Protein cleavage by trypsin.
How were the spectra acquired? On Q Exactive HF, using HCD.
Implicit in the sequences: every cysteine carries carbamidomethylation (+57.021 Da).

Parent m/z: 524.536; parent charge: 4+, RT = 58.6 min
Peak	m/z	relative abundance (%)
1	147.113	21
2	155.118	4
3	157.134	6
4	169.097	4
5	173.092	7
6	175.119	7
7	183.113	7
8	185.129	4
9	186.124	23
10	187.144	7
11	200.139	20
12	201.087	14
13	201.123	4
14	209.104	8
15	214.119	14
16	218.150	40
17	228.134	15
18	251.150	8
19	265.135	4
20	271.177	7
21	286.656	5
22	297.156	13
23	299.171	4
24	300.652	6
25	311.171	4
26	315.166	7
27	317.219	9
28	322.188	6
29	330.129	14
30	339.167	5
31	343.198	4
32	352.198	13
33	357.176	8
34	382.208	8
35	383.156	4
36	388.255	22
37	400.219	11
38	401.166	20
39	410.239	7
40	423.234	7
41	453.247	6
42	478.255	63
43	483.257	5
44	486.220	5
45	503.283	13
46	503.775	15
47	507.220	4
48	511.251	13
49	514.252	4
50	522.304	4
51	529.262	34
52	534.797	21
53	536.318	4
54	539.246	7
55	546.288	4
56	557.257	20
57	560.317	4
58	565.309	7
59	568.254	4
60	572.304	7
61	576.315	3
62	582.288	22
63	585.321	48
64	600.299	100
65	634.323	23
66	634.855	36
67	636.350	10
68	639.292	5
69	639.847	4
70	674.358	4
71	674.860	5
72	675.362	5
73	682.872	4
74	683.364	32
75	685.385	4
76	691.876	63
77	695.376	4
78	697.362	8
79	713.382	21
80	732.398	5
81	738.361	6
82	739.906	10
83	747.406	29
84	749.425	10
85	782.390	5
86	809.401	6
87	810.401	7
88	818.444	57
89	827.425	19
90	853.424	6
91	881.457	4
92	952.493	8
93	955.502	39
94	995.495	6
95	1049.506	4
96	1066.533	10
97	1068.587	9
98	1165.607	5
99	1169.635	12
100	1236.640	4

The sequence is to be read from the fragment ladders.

The precursor, m/z 524.536 with charge state 4+, has neutral mass 2094.115 Da.

y ladder (C-terminus first), start = water + proton (19.018):
y1 147.113: +128.095 = K
y2 218.150: +71.037 = A
y3 317.219: +99.069 = V
y4 388.255: +71.036 = A
y5 503.283: +115.028 = D
y6 634.323: +131.040 = M
y7 747.406: +113.083 = L/I
y8 818.444: +71.038 = A
y9 955.502: +137.058 = H
y10 1068.587: +113.085 = L/I
y11 1169.635: +101.048 = T
The last y ion falls 925.49 short of MH+, which corresponds to an open gap

b series read N-terminus first; origin at a proton (1.007):
b2 200.139: +199.132 = a gap, perhaps A + K
b3 271.177: +71.038 = A
b4 400.219: +129.042 = E
b5 529.262: +129.043 = E
b6 600.299: +71.037 = A
b7 713.382: +113.083 = L/I
b8 827.425: +114.043 = N

Joining the ladders at b 827.425 and y 1169.635: 99.07 = V

So far the sequence reads {199.132}AEEALNVTLHALMDAVAK, with masses in place of the unread parts. Mass does not tell L from I, so L stands for either.

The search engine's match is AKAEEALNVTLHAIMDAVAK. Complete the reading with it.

AK weighs 199.132, for the gap of 199.132.
The peptide's calculated mass is 2094.114 Da.

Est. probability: 99%
Annotated peaks: 147.113 = y1 | 218.150 = y2 | 317.219 = y3 | 388.255 = y4 | 503.283 = y5 | 634.323 = y6 | 747.406 = y7 | 818.444 = y8 | 955.502 = y9 | 478.255 = y9 2+ | 1068.587 = y10 | 534.797 = y10 2+ | 1169.635 = y11 | 585.321 = y11 2+ | 634.855 = y12 2+ | 691.876 = y13 2+ | 675.362 = y19 3+ | 200.139 = b2 | 271.177 = b3 | 400.219 = b4 | 529.262 = b5 | 265.135 = b5 2+ | 600.299 = b6 | 300.652 = b6 2+ | 713.382 = b7 | 827.425 = b8 | 674.860 = b13 2+ | 201.123 = y2-NH3 | 576.315 = y11-H2O 2+ | 682.872 = y13-H2O 2+ | 683.364 = y13-NH3 2+ | 739.906 = y14-NH3 2+ | 183.113 = b2-NH3 | 382.208 = b4-H2O | 511.251 = b5-H2O | 582.288 = b6-H2O | 695.376 = b7-H2O | 810.401 = b8-NH3 | 572.304 = a6 | 685.385 = a7 | 157.134 = AL-CO internal | 173.092 = AE-CO internal | 185.129 = AL internal | 186.124 = NV-CO internal | 201.087 = AE internal | 209.104 = HA internal | 214.119 = NV internal | 228.134 = LN internal | 251.150 = LH internal | 297.156 = NVT-H2O internal | 299.171 = ALN internal | 315.166 = NVT internal | 322.188 = LHA internal | 330.129 = AEE internal | 352.198 = TLH internal | 357.176 = DAVA internal | 401.166 = AEEA internal | 423.234 = TLHA internal